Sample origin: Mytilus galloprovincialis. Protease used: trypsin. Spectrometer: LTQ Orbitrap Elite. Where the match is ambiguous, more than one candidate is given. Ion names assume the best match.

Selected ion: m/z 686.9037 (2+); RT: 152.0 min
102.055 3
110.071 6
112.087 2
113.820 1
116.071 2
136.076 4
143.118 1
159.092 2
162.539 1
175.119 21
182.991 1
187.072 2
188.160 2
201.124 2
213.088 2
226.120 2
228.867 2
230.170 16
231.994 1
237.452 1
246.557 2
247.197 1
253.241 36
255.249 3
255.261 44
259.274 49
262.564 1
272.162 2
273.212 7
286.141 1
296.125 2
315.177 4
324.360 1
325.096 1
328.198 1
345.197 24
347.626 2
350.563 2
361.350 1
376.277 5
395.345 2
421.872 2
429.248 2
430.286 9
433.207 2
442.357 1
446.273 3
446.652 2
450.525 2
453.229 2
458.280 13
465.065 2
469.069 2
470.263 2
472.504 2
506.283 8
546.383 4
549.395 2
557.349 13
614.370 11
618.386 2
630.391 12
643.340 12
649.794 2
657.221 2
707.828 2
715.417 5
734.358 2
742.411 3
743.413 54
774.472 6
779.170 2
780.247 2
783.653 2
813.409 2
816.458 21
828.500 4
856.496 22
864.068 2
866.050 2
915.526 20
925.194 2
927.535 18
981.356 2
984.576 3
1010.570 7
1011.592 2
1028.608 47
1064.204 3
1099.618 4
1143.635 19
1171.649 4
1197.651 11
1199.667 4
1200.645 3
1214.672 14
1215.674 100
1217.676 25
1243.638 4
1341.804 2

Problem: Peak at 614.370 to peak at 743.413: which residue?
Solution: The gap amounts to 129.043; the matching residue is glutamate (E) at residue mass 129.043.

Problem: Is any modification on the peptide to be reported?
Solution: Yes. To be listed: a TMT 6/10/11-plex tag on the N-terminus.

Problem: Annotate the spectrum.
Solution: 175.119 (y1) | 446.273 (y4) | 630.391 (y6) | 816.458 (y8) | 915.526 (y9) | 1028.608 (y10) | 345.197 (b1) | 458.280 (b2) | 557.349 (b3) | 614.370 (b4) | 743.413 (b5) | 856.496 (b6) | 927.535 (b7) | 1099.618 (b9) | 328.198 (y3-17) | 429.248 (y4-17) | 742.411 (y7-17) | 1011.592 (y10-17) | 1010.570 (b8-18) | 430.286 (a2) | 715.417 (a5) | 828.500 (a6) | 272.162 (internal TAV) | 286.141 (internal VGE) | 102.055 (imm(E)) | 112.087 (imm(R-17)) | 230.170 (whole tag)

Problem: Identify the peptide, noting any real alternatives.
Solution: (tmt)-DLVGELATAVR - near certain

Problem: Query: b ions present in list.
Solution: b1, b2, b3, b4, b5, b6, b7 and b9.

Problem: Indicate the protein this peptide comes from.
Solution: alpha-L-fucosidase (MGAL_10B020325, A0A8B6EIE9), residues 158 to 168 (other genes whose proteins hold it: 3).

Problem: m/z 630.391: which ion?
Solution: m/z 630.391 is due to y6, that is, the last 6 residues (LATAVR), charge 1+.

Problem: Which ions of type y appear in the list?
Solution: y1, y4, y6, y8, y9 and y10.